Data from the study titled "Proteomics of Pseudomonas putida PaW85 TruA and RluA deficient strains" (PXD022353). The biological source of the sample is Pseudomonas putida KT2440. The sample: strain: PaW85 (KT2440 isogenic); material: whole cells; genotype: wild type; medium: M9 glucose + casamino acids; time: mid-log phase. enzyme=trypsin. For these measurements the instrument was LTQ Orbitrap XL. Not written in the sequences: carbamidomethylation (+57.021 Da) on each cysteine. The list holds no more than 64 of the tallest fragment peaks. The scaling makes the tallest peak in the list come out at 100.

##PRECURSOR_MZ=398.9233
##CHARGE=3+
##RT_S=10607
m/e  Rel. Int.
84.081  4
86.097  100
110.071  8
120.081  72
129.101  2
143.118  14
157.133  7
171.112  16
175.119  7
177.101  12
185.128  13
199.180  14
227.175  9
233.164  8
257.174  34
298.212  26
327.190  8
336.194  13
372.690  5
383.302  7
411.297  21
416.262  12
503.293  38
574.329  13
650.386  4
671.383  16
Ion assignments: 86.10 [imm. L/I] | 503.29 [y5] | 298.21 [b3] | 411.30 [b4] | 171.11 [GL internal] | 671.38 [y7] | 143.12 [GL-CO internal] | 199.18 [a2] | 574.33 [y6] | 336.19 [y7²⁺] | 185.13 [LA internal] | 416.26 [y4] | 227.18 [b2] | 327.19 [y7-H2O²⁺] | 157.13 [LA-CO internal] | 175.12 [y1] | 383.30 [a4]
Candidates:
- LLALLPASGLAR [very strong, 99%]
Chemical formula: C55H99N15O14
Error: -1.3 ppm
Matched intensity: 69%
Cleavages seen: 8 of 11
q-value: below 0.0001
Organism: Pseudomonas putida
Observed mass: 1193.748 Da
Stretches of unproven order: G9-A11